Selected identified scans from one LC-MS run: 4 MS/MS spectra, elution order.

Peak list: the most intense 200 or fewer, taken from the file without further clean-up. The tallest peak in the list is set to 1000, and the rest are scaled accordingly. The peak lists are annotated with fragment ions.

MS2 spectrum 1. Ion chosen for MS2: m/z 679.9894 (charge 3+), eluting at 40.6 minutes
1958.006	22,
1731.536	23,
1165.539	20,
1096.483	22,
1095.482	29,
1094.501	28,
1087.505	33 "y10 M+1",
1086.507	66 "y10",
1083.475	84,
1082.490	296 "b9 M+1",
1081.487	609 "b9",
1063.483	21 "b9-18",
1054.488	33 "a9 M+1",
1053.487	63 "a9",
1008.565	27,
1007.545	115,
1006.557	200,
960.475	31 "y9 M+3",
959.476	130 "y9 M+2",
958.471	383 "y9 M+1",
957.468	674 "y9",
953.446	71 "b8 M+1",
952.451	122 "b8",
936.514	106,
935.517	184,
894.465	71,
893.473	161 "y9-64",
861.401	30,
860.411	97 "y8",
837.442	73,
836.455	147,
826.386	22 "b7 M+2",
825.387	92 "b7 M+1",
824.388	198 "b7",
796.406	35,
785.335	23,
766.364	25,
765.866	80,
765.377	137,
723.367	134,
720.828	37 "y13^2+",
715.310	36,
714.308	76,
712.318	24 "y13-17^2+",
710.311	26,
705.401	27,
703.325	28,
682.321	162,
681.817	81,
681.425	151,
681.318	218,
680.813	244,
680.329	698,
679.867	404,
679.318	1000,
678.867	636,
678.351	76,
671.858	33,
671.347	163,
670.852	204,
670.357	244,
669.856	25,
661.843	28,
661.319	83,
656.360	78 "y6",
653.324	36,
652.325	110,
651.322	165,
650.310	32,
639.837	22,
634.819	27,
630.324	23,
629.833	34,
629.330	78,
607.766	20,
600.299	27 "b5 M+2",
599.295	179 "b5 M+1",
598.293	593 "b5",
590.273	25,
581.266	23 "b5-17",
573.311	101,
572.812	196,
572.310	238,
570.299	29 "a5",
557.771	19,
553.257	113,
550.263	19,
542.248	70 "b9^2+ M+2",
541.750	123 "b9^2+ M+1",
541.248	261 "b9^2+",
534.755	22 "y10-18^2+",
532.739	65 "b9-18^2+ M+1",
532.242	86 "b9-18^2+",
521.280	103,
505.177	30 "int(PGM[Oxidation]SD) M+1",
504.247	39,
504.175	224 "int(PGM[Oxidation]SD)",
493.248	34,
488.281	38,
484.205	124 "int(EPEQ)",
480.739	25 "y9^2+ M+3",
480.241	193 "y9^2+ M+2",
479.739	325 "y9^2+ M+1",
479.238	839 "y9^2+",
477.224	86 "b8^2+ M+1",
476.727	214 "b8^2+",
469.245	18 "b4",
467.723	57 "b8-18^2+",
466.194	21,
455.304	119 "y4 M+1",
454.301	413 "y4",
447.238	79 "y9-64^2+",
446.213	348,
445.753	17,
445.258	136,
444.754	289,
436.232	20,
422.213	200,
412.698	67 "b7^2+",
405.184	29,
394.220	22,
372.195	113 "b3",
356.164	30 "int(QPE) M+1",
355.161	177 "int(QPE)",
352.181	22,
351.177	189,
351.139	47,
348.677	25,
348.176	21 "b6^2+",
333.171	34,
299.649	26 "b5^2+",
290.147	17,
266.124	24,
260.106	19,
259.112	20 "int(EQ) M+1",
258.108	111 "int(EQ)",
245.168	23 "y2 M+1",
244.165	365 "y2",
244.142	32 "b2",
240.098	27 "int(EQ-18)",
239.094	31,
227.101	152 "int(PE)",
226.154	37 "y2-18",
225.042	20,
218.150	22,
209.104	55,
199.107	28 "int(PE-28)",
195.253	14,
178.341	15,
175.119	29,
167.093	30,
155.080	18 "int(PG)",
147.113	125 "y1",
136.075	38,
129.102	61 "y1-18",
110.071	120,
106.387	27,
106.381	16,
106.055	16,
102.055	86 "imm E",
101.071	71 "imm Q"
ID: SRQPEPEQEPGM[Oxidation]SDPLPK (95%)

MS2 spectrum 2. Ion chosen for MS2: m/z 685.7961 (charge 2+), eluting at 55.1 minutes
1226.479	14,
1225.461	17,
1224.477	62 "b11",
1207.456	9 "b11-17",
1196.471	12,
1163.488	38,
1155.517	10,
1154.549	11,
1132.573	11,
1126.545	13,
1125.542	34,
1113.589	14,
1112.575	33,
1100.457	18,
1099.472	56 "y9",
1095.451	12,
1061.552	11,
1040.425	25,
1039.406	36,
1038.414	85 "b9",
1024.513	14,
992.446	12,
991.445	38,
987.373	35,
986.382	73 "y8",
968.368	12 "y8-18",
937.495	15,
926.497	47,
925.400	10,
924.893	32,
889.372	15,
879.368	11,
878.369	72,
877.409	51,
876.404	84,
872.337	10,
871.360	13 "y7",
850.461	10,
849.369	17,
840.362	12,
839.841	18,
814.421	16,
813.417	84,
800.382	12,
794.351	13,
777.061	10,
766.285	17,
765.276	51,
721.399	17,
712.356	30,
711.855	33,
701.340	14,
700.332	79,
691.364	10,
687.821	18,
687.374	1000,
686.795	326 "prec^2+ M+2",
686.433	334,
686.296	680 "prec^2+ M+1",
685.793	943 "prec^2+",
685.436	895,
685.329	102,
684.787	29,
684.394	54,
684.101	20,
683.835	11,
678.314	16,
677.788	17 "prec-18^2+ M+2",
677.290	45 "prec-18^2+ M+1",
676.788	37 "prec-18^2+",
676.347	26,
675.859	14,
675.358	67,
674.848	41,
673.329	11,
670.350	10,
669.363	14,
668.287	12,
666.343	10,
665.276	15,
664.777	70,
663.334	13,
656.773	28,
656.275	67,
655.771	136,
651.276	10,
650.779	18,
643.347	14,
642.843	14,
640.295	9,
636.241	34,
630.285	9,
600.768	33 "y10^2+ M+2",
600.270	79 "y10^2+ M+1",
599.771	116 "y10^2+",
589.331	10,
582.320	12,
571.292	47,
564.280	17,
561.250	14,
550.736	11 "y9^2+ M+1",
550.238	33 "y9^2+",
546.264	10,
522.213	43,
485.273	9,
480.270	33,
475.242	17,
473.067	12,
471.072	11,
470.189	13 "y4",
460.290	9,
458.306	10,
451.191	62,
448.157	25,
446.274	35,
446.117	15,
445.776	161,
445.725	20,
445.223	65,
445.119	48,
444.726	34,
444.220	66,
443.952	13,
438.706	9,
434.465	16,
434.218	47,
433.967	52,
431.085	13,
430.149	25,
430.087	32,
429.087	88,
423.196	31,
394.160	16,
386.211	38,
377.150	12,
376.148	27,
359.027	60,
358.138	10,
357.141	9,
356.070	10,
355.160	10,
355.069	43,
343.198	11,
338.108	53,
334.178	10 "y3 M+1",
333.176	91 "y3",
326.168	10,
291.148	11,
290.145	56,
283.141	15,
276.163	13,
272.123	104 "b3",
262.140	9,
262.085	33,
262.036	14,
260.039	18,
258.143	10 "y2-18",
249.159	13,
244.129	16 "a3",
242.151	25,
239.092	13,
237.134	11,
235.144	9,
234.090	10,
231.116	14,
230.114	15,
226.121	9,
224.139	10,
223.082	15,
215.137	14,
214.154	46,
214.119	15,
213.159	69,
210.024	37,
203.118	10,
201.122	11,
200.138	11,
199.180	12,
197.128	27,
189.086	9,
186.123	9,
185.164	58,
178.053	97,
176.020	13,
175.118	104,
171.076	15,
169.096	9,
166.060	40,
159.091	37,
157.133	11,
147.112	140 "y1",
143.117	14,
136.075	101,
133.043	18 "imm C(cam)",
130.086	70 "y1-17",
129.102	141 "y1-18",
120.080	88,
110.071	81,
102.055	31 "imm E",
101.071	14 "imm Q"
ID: GDVLDC[Carbamidomethyl]LQDGEK with a sodium ion in place of a proton (+21.982 Da); the site is not settled (90%)

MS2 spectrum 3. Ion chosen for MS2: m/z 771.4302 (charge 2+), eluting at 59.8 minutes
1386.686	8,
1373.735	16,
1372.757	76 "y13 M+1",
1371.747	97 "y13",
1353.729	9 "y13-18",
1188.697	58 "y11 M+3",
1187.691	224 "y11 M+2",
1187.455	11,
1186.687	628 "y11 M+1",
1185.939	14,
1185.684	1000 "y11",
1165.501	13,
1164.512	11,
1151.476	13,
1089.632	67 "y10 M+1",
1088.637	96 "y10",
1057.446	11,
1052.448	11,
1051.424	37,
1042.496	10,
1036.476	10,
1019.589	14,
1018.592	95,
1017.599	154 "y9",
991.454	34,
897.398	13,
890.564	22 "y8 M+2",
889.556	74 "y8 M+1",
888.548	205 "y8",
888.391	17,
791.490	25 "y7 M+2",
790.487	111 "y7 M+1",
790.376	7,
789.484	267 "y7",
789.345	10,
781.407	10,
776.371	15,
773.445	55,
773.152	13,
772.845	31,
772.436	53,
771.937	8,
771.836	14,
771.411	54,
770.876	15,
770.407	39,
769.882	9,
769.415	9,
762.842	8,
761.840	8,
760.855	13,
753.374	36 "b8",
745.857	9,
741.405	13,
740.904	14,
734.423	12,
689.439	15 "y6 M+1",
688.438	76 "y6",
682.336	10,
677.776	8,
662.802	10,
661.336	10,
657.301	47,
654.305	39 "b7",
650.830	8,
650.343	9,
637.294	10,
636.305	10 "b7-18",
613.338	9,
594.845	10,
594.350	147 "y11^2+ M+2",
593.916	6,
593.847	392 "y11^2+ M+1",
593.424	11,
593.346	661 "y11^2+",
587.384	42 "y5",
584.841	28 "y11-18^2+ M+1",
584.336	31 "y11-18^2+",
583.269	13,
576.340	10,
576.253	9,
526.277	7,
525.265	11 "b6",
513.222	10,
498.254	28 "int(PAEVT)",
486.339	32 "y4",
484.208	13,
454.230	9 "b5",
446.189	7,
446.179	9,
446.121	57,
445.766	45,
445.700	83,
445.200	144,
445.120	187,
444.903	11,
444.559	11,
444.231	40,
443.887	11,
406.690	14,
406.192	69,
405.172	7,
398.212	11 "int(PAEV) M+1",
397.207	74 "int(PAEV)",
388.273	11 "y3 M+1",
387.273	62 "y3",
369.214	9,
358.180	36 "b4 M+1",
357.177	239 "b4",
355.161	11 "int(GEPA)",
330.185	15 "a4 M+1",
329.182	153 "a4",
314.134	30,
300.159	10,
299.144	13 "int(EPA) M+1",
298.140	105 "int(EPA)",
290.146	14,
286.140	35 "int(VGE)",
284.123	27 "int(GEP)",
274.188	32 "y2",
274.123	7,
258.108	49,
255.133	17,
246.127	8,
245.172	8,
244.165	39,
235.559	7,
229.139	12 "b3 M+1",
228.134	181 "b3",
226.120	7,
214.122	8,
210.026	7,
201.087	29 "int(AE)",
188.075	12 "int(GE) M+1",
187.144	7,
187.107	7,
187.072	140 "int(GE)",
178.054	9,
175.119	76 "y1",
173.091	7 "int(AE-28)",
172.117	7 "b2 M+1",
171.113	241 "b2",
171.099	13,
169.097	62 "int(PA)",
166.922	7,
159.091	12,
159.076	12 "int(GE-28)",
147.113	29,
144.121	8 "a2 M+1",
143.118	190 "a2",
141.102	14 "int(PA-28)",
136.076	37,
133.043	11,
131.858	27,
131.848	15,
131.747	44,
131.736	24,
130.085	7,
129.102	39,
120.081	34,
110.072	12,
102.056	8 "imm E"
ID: AVGEPAEVTTTVLVR (99%)

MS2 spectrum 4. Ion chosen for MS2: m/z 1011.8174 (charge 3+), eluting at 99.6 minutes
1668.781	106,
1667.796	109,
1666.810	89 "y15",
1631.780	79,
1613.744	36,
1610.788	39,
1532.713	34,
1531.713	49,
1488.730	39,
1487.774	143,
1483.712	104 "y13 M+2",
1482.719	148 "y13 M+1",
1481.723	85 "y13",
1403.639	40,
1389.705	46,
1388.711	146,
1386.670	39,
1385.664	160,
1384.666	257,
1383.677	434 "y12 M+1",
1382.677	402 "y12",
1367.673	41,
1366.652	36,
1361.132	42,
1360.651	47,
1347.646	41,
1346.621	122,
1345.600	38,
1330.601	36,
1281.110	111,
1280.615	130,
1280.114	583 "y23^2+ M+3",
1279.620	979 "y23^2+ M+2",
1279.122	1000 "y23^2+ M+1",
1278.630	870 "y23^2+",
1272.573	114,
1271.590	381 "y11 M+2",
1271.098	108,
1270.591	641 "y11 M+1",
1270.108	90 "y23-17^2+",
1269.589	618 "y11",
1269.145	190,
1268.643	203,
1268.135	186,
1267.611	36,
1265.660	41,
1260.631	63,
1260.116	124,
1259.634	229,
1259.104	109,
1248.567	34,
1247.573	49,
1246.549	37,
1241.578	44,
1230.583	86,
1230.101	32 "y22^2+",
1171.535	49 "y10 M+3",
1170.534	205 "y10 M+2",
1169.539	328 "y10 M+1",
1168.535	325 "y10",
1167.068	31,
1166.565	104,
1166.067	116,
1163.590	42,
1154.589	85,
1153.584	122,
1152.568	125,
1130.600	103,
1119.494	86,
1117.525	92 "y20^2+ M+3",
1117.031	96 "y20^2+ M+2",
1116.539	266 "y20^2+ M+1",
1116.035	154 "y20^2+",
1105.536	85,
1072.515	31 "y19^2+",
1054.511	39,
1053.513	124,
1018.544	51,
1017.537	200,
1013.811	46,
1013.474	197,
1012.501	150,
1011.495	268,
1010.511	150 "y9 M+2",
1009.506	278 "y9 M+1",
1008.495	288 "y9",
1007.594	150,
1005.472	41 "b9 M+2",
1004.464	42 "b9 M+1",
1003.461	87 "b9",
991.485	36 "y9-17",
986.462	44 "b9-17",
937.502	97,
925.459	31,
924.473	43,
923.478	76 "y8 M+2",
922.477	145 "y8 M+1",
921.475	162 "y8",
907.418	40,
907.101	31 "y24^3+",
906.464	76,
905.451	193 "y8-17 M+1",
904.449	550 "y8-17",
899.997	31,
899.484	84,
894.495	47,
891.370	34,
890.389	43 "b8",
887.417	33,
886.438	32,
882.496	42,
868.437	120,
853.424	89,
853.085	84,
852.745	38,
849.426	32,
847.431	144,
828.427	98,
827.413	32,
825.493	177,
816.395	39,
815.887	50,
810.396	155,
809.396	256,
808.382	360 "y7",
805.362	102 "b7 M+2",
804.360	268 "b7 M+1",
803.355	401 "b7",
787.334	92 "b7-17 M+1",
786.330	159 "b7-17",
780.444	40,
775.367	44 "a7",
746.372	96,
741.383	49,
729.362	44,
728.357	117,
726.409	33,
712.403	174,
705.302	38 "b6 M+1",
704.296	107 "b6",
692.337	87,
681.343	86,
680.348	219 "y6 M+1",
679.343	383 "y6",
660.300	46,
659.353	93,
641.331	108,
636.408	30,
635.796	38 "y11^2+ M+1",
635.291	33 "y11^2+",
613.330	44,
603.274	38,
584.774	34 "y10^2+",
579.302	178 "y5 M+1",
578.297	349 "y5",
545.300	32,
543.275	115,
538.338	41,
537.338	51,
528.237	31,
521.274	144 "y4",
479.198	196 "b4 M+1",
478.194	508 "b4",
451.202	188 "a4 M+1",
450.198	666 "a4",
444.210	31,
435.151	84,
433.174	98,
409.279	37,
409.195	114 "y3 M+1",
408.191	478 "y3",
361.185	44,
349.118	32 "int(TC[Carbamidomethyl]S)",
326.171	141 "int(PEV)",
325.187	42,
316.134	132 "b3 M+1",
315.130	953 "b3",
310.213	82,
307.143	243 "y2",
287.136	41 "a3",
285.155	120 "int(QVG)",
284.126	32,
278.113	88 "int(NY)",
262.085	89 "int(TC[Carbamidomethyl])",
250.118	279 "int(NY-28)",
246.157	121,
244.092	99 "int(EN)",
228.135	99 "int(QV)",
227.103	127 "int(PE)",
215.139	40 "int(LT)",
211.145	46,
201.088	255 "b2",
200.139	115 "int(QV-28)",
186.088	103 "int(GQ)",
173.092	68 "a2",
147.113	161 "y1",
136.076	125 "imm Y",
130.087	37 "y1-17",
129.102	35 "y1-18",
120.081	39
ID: AENYPEVSIDQVGQVLTC[Carbamidomethyl]SLETGLTC[Carbamidomethyl]K + a sodium ion in place of a proton (+21.982 Da) (site open) (90%)

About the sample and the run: The biological source of the sample is Homo sapiens. Sample conditions: material: tracheal aspirate; clinical group: intubated premature infant with lung injury. The digest was prepared with trypsin. Note that the data were acquired on Q Exactive with HCD fragmentation.